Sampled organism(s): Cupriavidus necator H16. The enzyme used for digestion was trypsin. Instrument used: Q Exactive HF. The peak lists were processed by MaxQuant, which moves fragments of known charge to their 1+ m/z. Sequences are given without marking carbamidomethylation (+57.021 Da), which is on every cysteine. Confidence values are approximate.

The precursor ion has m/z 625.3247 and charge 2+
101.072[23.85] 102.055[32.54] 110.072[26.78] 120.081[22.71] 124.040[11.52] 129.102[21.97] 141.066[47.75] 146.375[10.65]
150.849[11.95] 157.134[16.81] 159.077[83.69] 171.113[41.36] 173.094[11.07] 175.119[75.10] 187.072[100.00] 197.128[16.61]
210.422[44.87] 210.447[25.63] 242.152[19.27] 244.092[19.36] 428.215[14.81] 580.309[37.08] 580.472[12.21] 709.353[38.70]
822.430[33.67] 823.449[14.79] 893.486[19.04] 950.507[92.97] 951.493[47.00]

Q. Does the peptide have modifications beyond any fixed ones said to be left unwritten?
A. None to report.

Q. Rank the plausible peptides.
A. {"GEIGALEYLER": "99%"}

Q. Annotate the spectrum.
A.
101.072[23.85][n/a] 102.055[32.54][imm(E)] 110.072[26.78][n/a] 120.081[22.71][n/a] 124.040[11.52][n/a] 129.102[21.97][n/a] 141.066[47.75][n/a] 146.375[10.65][n/a]
150.849[11.95][n/a] 157.134[16.81][n/a] 159.077[83.69][a2] 171.113[41.36][IG internal] 173.094[11.07][n/a] 175.119[75.10][y1] 187.072[100.00][b2] 197.128[16.61][n/a]
210.422[44.87][n/a] 210.447[25.63][n/a] 242.152[19.27][IGA internal] 244.092[19.36][n/a] 428.215[14.81][b5] 580.309[37.08][y4] 580.472[12.21][n/a] 709.353[38.70][y5]
822.430[33.67][y6] 823.449[14.79][n/a] 893.486[19.04][y7] 950.507[92.97][y8] 951.493[47.00][n/a]